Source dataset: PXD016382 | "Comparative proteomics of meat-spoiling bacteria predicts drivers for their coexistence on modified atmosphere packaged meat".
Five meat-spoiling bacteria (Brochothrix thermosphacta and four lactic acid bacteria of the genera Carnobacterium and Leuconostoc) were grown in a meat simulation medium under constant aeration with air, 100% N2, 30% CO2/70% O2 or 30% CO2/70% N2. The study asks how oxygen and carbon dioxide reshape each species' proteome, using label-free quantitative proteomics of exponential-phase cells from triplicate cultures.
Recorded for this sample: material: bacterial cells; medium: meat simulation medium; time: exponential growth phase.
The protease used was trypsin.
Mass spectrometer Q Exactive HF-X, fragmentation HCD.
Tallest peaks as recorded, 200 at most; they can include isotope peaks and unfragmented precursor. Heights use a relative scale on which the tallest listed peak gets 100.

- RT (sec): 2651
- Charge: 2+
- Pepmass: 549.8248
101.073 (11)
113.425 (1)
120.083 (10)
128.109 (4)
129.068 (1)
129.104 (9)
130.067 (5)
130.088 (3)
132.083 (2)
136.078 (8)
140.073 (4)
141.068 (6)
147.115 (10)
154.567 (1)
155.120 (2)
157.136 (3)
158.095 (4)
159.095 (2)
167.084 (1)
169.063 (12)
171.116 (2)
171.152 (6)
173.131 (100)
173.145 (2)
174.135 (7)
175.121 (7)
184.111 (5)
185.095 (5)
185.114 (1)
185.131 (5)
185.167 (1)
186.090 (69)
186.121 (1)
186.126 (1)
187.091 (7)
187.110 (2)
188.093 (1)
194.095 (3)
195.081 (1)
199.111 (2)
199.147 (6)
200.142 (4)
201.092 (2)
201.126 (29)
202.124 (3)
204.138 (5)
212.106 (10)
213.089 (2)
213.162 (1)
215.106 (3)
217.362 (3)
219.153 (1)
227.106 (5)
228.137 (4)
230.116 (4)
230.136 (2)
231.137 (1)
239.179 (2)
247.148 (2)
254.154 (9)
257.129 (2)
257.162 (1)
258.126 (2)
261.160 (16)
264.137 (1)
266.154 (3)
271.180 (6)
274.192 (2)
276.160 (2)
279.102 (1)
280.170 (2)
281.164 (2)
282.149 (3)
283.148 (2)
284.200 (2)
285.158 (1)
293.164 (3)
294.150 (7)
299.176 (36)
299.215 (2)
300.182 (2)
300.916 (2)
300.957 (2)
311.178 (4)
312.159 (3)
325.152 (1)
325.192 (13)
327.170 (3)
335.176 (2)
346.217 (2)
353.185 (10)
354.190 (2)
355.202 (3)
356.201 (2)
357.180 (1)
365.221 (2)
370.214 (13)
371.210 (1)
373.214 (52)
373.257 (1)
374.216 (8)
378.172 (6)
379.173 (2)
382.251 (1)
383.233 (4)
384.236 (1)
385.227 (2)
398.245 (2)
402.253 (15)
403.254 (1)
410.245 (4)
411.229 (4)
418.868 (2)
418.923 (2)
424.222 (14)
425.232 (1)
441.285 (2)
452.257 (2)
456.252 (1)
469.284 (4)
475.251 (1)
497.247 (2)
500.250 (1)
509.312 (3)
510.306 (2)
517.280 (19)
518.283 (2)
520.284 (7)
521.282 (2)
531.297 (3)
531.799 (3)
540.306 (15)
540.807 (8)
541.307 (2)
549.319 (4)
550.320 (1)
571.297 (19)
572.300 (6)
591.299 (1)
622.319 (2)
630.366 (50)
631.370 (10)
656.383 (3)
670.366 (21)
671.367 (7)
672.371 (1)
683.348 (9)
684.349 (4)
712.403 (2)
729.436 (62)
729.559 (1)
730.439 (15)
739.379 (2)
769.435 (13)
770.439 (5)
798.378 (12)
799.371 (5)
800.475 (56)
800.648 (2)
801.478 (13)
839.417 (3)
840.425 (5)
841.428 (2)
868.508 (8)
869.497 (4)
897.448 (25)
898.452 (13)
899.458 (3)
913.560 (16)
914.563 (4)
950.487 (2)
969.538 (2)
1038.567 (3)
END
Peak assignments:
175.121	y1
274.192	y2
402.253	y3
517.280	y4
630.366	y5
729.436	y6
365.221	y6^2
800.475	y7
913.560	y8
186.090	b2
299.176	b3
370.214	b4
469.284	b5
257.162	y2-17
385.227	y3-17
500.250	y4-17
712.403	y6-17
169.063	b2-17
281.164	b3-18
282.149	b3-17
353.185	b4-17
452.257	b5-17
158.095	a2
271.180	a3
441.285	a5
284.200	int LAV
357.180	int IDQ
398.245	int NLAV
456.252	int VIDQ
101.073	imm(Q)
300.182	b3+i
354.190	b4-17+i
403.254	y3+i
518.283	y4+i
631.370	y5+i
730.439	y6+i
801.478	y7+i
914.563	y8+i
Candidate: ANLAVIDQVR
How sure: 99%
Formula: C47H83N15O15; Calculated mass: 1097.6193 Da; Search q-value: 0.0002; Neutral mass: 1097.635 Da
Probably mixed in: QTVVVFYGGK (2+), giving y1 147.115, y2 204.138, b2 230.116, y3 261.160, y4 424.222, y5 571.297, y6 670.366, y7 769.435, y8 868.508